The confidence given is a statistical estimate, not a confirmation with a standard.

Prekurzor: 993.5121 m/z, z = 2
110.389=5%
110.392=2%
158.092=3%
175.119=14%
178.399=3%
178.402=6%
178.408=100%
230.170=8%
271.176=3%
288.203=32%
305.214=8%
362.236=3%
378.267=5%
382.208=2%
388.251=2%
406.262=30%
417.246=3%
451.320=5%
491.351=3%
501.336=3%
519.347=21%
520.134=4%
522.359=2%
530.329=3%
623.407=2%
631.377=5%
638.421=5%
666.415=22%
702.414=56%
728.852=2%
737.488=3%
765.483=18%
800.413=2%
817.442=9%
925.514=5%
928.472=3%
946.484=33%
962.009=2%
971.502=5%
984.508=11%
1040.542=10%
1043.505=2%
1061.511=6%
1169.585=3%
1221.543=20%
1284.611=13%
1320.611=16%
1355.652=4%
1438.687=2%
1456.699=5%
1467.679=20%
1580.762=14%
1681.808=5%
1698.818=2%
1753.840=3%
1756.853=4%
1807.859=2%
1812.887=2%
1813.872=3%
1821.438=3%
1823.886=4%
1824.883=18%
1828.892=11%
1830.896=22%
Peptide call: (+304.21)-TIFVC(+57.02)DEDATLELR - firm
PTMs: a TMTpro tag on the N-terminus and carbamidomethylation on C5
Monoisotopic mass: 1985.0100 Da
Precursor mass error: -0.2 ppm
Share of listed intensity explained: 65%
Bonds covered: 13 of 13
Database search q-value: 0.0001
Fragment annotation: 702.414 (y6), 946.484 (y8), 288.203 (y2), 406.262 (b1), 666.415 (b3), 519.347 (b2), 1221.543 (y10), 1467.679 (y12), 765.483 (b4), 1320.611 (y11), 1580.762 (y13), 175.119 (y1), 1284.611 (b8), 984.508 (precursor-H2O(2+)), 1040.542 (b6), 817.442 (y7), 305.214 (cleaved tag), 1061.511 (y9), 925.514 (b5), 378.267 (a1), 638.421 (a3), 631.377 (y5), 1456.699 (b10), 520.134 (int C(+57.02)DED), 1355.652 (b9), 1169.585 (b7), 928.472 (y8-H2O), 491.351 (a2), 271.176 (y2-NH3), 501.336 (b2-H2O), 737.488 (a4), 417.246 (y3), 530.329 (y4), 158.092 (y1-NH3), 800.413 (y7-NH3), 1698.818 (b12), 1438.687 (b10-H2O), 1043.505 (y9-H2O)

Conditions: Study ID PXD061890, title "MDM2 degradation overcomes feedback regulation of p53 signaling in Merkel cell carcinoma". Sample organism: Homo sapiens. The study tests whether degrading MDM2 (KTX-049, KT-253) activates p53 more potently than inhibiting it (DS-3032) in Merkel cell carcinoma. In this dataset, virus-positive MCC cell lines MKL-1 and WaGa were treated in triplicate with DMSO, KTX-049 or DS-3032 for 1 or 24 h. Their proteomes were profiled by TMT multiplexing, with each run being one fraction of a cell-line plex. Peptides were produced with trypsin as the protease. Mass spectrometer: Orbitrap Fusion Lumos. Fragmentation method: HCD.